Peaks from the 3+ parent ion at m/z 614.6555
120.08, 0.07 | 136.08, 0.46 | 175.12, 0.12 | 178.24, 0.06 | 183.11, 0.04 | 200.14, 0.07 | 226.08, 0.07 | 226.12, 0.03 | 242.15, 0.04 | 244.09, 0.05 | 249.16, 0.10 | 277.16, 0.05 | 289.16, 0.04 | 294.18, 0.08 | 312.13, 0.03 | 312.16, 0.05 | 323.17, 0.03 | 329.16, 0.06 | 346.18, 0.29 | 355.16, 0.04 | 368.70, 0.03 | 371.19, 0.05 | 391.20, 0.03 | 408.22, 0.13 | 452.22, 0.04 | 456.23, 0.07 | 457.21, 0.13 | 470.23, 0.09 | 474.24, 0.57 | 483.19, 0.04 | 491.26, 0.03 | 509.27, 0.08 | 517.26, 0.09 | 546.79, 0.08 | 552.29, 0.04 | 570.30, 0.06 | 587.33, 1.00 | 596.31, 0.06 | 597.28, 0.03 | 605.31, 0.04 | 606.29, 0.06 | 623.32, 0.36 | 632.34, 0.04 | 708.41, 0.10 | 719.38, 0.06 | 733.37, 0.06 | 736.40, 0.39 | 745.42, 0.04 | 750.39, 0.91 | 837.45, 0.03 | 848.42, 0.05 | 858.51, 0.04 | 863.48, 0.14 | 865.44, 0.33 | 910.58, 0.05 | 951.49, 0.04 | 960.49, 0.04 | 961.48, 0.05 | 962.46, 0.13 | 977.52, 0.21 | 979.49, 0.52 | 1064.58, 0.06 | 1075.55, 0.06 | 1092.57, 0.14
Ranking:
#1 PPVNTNLENLYLQGNR (prob. 0.99)
Mods: none
Chemical formula: C80H128N24O26
Theoretical neutral mass: 1840.9432 Da
Precursor error: +0.8 ppm
Matched intensity: 86%
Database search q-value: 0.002
Protein match: Fibromodulin (FMOD, Q06828)
Position in protein: 309-324
Observed mass: 1840.945 Da
Interpreted peaks: 136.08 -> imm. Y | 175.12 -> y1 | 226.08 -> int. EN-18 | 242.15 -> int. LQ | 244.09 -> int. EN | 249.16 -> int. LY-28 | 277.16 -> int. LY | 289.16 -> y2 | 294.18 -> b3 | 329.16 -> y3-17 | 346.18 -> y3 | 391.20 -> b4-17 | 408.22 -> b4 | 456.23 -> y4-18 | 457.21 -> y4-17 | 474.24 -> y4 | 491.26 -> b5-18 | 509.27 -> b5 | 570.30 -> y5-17 | 587.33 -> y5 | 605.31 -> b6-18 | 606.29 -> b6-17 | 623.32 -> b6 | 708.41 -> a7 | 719.38 -> b7-17 | 733.37 -> y6-17 | 736.40 -> b7 | 750.39 -> y6 | 837.45 -> a8 | 848.42 -> b8-17 | 863.48 -> y7 | 865.44 -> b8 | 951.49 -> a9 | 960.49 -> y8-17 | 961.48 -> b9-18 | 962.46 -> b9-17 | 977.52 -> y8 | 979.49 -> b9 | 1064.58 -> a10 | 1075.55 -> b10-17 | 1092.57 -> b10

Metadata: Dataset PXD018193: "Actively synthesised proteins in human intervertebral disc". The sample material stems from Homo sapiens. The sample: material: annulus fibrosus; clinical group: adolescent idiopathic scoliosis (young, non-degenerated); treatment: ex vivo explant culture with heavy arginine and lysine in hypoxia (1% oxygen); time: 7 days; medium: arginine- and lysine-free alpha-MEM with 10% dialysed FBS, Arg6 and Lys4. Digested with trypsin. Spectra from Orbitrap Fusion Lumos, fragmentation method HCD.